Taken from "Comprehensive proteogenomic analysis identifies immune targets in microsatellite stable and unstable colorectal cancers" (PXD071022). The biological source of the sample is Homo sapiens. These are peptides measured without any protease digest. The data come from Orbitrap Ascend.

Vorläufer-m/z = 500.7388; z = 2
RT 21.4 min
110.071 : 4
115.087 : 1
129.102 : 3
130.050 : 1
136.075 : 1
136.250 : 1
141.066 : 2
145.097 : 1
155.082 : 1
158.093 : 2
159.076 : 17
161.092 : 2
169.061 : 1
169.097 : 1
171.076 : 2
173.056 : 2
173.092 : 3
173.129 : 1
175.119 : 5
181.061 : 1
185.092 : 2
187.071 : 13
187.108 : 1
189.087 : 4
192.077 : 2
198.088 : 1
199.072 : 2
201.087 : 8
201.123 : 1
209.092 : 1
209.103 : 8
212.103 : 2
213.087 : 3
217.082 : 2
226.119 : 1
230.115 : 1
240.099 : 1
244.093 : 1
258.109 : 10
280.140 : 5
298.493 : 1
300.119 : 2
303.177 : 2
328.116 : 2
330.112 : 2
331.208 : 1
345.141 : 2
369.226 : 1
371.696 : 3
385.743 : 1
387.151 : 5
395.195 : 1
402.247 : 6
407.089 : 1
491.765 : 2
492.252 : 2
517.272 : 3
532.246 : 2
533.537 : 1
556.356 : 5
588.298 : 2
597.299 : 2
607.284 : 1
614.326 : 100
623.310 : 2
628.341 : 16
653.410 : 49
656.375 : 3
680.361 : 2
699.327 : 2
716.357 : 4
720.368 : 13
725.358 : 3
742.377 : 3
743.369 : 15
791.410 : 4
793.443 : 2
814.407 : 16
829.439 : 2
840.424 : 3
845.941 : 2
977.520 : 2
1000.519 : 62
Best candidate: DAAEPDVQR - 99%
PTMs: none; Monoisotopic mass: 999.4621 Da; Precursor mass error: +0.9 ppm; Intensity explained: 46%; Organism: Homo sapiens; Order not fixed by the main ion series: D1-A2
Peak assignments: 158.093 = y1-NH3, 159.076 = a2, 169.061 = b2-H2O, 173.092 = internal AE-CO, 175.119 = y1, 185.092 = internal PD-CO, 187.071 = b2, 201.087 = internal AE, 213.087 = internal PD, 230.115 = a3, 240.099 = b3-H2O, 258.109 = b3, 303.177 = y2, 387.151 = b4, 402.247 = y3, 517.272 = y4, 597.299 = y5-NH3, 614.326 = y5, 725.358 = y6-H2O, 743.369 = y6, 814.407 = y7